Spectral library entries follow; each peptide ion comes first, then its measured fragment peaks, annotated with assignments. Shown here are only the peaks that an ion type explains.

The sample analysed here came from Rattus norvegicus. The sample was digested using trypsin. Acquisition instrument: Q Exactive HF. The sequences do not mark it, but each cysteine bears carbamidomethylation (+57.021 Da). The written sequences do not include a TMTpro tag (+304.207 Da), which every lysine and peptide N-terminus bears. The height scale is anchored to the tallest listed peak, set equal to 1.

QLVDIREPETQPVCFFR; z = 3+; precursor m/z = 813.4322
• Peak: 112.087, Intensity: 0.066 = Imm-R-NH3
• Peak: 120.081, Intensity: 0.341 = Imm-F
• Peak: 158.092, Intensity: 0.070 = y1-NH3
• Peak: 175.119, Intensity: 0.332 = y1
• Peak: 305.161, Intensity: 0.101 = y2-NH3
• Peak: 305.215, Intensity: 0.113 = intact tag
• Peak: 433.273, Intensity: 0.252 = b1
• Peak: 546.359, Intensity: 0.217 = b2
• Peak: 612.259, Intensity: 0.071 = y4-NH3
• Peak: 629.286, Intensity: 0.077 = y4
• Peak: 645.426, Intensity: 0.154 = b3
• Peak: 760.453, Intensity: 1.000 = b4
• Peak: 825.408, Intensity: 0.153 = y6
• Peak: 1029.638, Intensity: 0.071 = b6
• Peak: 1467.815, Intensity: 0.104 = b10-H2O
• Peak: 1485.822, Intensity: 0.092 = b10
• Peak: 1596.858, Intensity: 0.146 = b11-NH3
Reliability: 99%